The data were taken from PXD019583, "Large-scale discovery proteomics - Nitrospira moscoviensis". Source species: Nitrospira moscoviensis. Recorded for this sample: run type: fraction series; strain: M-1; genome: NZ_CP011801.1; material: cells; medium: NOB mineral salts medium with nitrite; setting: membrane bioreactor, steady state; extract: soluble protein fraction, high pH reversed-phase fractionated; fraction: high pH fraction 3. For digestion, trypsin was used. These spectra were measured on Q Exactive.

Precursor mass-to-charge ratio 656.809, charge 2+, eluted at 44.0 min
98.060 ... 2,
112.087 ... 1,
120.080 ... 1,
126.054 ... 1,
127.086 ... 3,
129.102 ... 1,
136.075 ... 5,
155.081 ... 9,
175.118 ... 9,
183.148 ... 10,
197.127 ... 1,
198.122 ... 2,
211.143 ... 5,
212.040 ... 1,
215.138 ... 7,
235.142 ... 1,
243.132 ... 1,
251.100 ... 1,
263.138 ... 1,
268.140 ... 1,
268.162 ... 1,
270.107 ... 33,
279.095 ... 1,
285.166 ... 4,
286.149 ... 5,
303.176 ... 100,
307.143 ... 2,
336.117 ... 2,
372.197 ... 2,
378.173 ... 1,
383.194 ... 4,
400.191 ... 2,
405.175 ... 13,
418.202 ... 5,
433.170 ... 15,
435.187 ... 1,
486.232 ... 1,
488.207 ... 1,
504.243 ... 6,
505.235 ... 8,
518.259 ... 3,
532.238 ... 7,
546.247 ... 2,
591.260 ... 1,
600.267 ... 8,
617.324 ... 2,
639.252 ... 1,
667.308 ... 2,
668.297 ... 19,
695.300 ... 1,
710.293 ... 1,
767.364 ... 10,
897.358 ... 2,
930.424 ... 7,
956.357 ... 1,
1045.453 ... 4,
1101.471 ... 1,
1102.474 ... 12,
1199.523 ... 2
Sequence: LPGDYVYSN[Deamidated]QR
Match probability: 99%
Calculated monoisotopic mass: 1311.6095 Da
Explained intensity: 85%
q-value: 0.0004
Protein match: Plastocyanin-like domain-containing protein (NITMOv2_3660, A0A0K2GHG0)
Protein positions: 1555-1565
Measured neutral mass: 1311.603 Da
Residues the ladder does not order: none
Interpreted peaks: 175.118 [y1], 303.176 [y2], 418.202 [y3], 505.235 [y4], 668.297 [y5], 767.364 [y6], 930.424 [y7], 1045.453 [y8], 1102.474 [y9], 1199.523 [y10], 600.267 [y10++], 211.143 [b2], 268.162 [b3], 383.194 [b4], 546.247 [b5], 285.166 [y2-H2O], 286.149 [y2-NH3], 400.191 [y3-H2O], 488.207 [y4-NH3], 591.260 [y10-H2O++], 183.148 [a2], 518.259 [a5], 127.086 [internal PG-CO], 155.081 [internal PG], 235.142 [internal YV-CO], 251.100 [internal YS], 263.138 [internal YV], 270.107 [internal PGD], 279.095 [internal DY], 336.117 [internal GDY], 433.170 [internal PGDY], 435.187 [internal GDYV], 532.238 [internal PGDYV], 695.300 [internal PGDYVY], 112.087 [Imm-R-NH3], 136.075 [Imm-Y]